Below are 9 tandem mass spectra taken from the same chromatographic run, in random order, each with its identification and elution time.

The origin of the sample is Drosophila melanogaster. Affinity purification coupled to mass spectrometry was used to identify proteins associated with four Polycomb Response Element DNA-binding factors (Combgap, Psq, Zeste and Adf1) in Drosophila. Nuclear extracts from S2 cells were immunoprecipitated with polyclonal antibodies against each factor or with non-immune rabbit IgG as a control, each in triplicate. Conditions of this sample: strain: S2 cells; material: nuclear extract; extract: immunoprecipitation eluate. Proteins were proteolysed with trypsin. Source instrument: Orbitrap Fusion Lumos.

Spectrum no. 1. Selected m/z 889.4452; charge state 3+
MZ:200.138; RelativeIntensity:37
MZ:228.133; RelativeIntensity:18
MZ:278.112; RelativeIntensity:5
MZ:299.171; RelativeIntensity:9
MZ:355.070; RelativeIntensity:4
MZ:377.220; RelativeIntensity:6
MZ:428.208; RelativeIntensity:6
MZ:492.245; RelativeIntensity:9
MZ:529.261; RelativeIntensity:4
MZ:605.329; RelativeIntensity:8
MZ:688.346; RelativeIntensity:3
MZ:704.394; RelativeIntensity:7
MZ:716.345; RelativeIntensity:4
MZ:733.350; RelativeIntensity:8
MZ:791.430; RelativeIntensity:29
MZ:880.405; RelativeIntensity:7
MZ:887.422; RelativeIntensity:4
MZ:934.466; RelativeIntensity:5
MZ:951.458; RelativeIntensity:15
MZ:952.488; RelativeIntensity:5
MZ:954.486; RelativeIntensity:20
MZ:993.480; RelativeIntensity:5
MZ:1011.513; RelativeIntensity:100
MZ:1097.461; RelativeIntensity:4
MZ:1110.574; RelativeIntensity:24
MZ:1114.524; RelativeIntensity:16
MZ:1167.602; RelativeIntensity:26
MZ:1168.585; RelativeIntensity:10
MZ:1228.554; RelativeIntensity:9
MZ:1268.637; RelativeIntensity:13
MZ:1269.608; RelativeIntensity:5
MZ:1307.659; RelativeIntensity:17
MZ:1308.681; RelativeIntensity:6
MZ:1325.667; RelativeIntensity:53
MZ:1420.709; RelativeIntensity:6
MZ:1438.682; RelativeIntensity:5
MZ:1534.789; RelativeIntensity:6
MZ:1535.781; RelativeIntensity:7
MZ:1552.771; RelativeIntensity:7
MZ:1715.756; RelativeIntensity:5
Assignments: 200.138 is a2, 228.133 is b2, 278.112 is internal YN, 299.171 is b3, 377.220 is y3, 428.208 is b4, 492.245 is y4, 529.261 is b5, 605.329 is y5, 704.394 is y6, 733.350 is b7, 791.430 is y7, 880.405 is b8, 951.458 is b9, 954.486 is y8, 1011.513 is y9, 1110.574 is y10, 1114.524 is b10, 1167.602 is y11, 1228.554 is b11, 1268.637 is y12, 1307.659 is y13-H2O, 1325.667 is y13, 1534.789 is y15-H2O, 1535.781 is y15-NH3, 1552.771 is y15
Ranked matches:
#1 NIAETGFFAYNLGTGVGYSVLDMVK	0.99
Retention time: 69.2 min

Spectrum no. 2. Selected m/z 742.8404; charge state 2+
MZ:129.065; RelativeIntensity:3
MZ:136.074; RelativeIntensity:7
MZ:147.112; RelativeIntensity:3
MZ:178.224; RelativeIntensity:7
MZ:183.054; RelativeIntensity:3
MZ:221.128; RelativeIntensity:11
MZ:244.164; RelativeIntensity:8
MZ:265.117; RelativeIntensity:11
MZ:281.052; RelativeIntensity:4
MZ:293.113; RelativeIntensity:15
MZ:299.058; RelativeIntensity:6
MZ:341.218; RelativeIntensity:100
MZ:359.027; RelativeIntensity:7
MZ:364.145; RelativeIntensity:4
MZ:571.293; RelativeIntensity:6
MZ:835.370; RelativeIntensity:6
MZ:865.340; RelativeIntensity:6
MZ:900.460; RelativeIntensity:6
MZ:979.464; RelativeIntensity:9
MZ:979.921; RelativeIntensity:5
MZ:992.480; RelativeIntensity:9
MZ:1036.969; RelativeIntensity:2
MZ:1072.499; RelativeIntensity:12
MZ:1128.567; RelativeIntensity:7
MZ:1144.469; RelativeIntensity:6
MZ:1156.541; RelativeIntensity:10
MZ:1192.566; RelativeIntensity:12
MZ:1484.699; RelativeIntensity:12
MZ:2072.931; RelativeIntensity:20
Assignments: 136.074 is Imm-Y, 147.112 is y1, 244.164 is y2, 265.117 is a2, 293.113 is b2, 341.218 is y3, 364.145 is b3, 992.480 is y8, 1128.567 is y10-CH4SO, 1144.469 is b9, 1192.566 is y10
Ranked matches:
#1 YEAEM(+15.99)QNYVPPK	0.99
Retention time: 21.9 min

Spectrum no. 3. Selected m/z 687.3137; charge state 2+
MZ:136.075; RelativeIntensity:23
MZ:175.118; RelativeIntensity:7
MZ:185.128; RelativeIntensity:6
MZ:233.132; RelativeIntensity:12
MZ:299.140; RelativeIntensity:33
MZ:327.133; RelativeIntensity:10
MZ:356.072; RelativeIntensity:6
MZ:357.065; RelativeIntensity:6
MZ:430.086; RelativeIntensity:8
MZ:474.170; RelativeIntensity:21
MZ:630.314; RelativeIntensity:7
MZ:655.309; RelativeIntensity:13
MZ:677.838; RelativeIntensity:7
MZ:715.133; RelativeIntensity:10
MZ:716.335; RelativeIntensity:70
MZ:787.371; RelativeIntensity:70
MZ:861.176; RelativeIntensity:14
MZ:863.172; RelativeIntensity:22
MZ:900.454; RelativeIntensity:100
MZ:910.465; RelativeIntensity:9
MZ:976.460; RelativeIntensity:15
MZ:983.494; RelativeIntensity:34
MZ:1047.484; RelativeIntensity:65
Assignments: 136.075 is Imm-Y, 175.118 is y1, 185.128 is internal LA, 299.140 is a2, 327.133 is b2, 474.170 is b3, 655.309 is parent-CH4SO 2+, 716.335 is y5, 787.371 is y6, 900.454 is y7, 983.494 is y8-CH4SO, 1047.484 is y8
Ranked matches:
#1 YYM(+15.99)LASQYYR	0.99
Retention time: 39.8 min

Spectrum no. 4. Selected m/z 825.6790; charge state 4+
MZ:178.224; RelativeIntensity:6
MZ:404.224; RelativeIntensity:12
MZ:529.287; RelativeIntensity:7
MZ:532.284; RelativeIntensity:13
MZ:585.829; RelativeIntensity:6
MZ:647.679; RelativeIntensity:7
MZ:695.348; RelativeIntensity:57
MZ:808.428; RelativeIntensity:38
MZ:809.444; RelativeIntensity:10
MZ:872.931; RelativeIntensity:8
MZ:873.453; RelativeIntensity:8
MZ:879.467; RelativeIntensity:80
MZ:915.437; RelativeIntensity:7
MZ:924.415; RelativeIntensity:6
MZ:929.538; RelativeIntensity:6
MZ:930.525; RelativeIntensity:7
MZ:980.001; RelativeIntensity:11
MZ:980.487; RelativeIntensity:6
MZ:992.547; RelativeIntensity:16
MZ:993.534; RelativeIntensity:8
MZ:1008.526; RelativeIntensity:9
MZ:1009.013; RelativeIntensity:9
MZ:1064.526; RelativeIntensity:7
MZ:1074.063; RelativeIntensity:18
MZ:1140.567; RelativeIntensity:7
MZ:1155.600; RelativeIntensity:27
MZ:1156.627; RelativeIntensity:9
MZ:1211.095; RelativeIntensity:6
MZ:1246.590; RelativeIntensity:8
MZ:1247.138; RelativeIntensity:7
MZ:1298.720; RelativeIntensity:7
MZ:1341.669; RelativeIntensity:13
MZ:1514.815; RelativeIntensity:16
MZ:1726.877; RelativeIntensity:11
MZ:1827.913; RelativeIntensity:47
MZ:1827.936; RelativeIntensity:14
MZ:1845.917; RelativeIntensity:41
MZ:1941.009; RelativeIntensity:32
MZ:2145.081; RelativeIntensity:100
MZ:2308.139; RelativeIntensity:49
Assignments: 404.224 is y3, 529.287 is b9 2+, 532.284 is y4, 585.829 is b10 2+, 695.348 is y5, 808.428 is y6, 872.931 is b15 2+, 879.467 is y7, 929.538 is b8, 980.001 is b17 2+, 992.547 is y8, 1008.526 is b18 2+, 1064.526 is b19-NH3 2+, 1155.600 is y9, 1211.095 is b21 2+, 1298.720 is b11, 1341.669 is y11, 1514.815 is b13, 1726.877 is b15-H2O, 1827.913 is b16-H2O, 1845.917 is b16, 1941.009 is b17-H2O, 2145.081 is b19, 2308.139 is b20
Ranked matches:
#1 HSLEHLVLQLQSETETIGEYIALYQTQR	0.99
Retention time: 68.8 min

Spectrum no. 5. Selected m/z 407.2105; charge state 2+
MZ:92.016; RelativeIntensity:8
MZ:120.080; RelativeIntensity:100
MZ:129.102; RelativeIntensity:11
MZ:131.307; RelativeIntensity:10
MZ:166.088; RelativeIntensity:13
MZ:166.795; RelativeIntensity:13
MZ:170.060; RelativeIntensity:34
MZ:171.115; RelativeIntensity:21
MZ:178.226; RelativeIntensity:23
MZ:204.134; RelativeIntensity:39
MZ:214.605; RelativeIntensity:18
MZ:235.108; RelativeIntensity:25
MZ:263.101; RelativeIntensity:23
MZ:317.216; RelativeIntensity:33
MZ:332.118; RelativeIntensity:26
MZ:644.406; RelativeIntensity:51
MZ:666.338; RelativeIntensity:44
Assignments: 120.080 is Imm-F, 129.102 is y1-H2O, 171.115 is internal IG, 204.134 is y2, 235.108 is a2, 263.101 is b2, 317.216 is y3, 666.338 is y6
Ranked matches:
#1 FDFSIGK	0.95
Retention time: 47.0 min

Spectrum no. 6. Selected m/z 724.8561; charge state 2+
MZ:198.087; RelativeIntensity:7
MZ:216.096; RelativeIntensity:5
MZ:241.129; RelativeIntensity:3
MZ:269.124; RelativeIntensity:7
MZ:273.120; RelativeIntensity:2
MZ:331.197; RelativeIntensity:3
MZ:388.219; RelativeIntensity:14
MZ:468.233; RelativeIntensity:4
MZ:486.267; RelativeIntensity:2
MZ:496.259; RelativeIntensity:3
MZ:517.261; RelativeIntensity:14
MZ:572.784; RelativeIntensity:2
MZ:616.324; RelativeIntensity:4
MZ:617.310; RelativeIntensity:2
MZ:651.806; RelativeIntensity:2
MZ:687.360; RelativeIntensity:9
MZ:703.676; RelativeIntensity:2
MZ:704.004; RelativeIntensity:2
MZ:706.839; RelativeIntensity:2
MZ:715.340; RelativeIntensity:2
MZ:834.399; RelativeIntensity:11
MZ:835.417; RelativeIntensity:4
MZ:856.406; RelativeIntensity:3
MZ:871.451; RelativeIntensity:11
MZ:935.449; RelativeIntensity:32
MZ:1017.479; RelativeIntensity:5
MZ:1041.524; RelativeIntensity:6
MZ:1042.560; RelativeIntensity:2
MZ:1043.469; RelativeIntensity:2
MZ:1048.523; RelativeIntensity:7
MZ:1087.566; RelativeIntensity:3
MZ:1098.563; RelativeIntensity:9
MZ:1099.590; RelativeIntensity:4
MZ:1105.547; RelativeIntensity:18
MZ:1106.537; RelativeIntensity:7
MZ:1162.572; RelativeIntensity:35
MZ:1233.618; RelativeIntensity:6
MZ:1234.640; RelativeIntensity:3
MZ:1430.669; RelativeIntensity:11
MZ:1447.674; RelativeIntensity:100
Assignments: 198.087 is b3-H2O, 216.096 is b3, 269.124 is b4-H2O, 273.120 is internal SAGG, 331.197 is y3, 388.219 is y4, 468.233 is y9 2+, 496.259 is b7-H2O, 517.261 is y5, 572.784 is y12-H2O 2+, 616.324 is y6, 617.310 is y13 2+, 687.360 is y7, 834.399 is y8, 871.451 is y9-CH4SO, 935.449 is y9, 1043.469 is b12-H2O, 1048.523 is y10, 1105.547 is y11, 1162.572 is y12, 1233.618 is y13
Ranked matches:
#1 GASAGGLTM(+15.99)AVEGPSK	0.99
Retention time: 25.7 min

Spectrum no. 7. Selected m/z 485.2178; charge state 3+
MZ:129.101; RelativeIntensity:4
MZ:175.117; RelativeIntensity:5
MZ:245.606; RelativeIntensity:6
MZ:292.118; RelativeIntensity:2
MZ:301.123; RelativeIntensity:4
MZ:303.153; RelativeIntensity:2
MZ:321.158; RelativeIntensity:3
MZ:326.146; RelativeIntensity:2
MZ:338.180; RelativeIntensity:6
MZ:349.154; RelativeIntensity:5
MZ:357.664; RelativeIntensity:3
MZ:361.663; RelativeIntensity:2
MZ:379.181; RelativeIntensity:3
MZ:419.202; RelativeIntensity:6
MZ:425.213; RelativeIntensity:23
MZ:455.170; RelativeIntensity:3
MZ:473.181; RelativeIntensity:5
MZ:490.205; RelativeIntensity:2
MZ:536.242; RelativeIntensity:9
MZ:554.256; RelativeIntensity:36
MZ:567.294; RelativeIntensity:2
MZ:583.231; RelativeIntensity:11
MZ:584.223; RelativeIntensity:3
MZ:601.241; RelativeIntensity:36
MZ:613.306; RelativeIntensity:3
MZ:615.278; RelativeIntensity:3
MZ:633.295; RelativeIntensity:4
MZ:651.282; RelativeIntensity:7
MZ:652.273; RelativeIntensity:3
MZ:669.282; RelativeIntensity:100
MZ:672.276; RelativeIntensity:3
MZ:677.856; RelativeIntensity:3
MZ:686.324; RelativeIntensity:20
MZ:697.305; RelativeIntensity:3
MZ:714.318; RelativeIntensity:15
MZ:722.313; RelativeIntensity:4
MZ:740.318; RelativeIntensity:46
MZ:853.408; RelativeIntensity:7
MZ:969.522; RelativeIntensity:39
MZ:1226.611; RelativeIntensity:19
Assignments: 175.117 is y1, 292.118 is b5-H2O 2+, 301.123 is b5 2+, 321.158 is y2-NH3, 338.180 is y2, 349.154 is b6-NH3 2+, 357.664 is b6 2+, 361.663 is y6-H2O 2+, 425.213 is y3, 455.170 is b4-H2O, 473.181 is b4, 536.242 is y4-H2O, 554.256 is y4, 583.231 is b5-H2O, 601.241 is b5, 669.282 is y5, 686.324 is a6, 697.305 is b6-NH3, 714.318 is b6, 722.313 is y6-H2O, 740.318 is y6, 853.408 is y7
Ranked matches:
#1 SM(+15.99)HTQLADESYR	0.99
Retention time: 18.6 min

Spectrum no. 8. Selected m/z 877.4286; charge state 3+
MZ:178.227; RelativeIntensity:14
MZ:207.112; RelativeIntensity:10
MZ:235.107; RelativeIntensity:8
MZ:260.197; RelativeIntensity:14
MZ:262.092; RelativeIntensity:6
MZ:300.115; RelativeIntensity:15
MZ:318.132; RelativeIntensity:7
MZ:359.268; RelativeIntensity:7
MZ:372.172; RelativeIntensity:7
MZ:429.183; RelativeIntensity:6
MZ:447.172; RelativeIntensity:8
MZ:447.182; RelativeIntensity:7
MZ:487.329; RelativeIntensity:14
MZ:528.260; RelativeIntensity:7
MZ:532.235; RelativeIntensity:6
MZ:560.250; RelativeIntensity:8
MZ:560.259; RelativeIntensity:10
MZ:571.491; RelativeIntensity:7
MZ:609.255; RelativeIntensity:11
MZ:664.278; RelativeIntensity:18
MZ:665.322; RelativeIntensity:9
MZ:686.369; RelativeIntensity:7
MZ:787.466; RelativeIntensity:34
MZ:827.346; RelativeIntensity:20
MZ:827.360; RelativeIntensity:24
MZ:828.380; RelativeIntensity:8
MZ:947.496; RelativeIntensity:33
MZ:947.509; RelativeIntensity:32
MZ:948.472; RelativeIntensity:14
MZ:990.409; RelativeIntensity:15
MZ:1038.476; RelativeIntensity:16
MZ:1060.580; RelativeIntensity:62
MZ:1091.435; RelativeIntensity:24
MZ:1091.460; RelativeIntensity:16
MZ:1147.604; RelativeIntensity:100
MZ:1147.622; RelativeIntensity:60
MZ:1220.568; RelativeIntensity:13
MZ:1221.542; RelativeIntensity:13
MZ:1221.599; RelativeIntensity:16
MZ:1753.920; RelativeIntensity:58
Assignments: 260.197 is y2, 300.115 is b3-H2O, 318.132 is b3, 359.268 is y3, 447.172 is b4, 487.329 is y4, 560.259 is b5, 787.466 is y7, 947.496 is y8, 1038.476 is b9, 1060.580 is y9, 1147.622 is y10, 1221.599 is y21 2+
Ranked matches:
#1 STEELSDIYAM(+15.99)NLSLC(+57.02)SNVQVIK	0.99
Retention time: 60.3 min

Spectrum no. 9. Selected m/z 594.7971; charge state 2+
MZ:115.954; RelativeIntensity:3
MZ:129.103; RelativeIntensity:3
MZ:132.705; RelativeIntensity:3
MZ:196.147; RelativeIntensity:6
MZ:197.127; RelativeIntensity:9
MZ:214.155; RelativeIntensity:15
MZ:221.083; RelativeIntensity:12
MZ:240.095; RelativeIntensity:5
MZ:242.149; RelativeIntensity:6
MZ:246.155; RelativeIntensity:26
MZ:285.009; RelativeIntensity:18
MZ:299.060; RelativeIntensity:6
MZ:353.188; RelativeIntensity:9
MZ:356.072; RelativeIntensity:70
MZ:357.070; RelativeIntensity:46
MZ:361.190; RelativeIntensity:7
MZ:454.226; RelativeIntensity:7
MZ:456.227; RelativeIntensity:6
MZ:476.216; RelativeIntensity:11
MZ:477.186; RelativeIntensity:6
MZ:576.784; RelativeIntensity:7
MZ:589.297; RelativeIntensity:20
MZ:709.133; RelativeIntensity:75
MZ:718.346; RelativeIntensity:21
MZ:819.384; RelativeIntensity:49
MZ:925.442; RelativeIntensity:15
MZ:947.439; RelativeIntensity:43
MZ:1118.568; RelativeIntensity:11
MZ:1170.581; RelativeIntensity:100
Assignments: 214.155 is a2, 242.149 is b2, 246.155 is y2, 353.188 is b3-NH3, 454.226 is b4-NH3, 476.216 is y4, 589.297 is y5, 718.346 is y6, 819.384 is y7, 925.442 is b8-H2O, 947.439 is y8
Ranked matches:
#1 QLQTELDDAR	0.99
Retention time: 25.3 min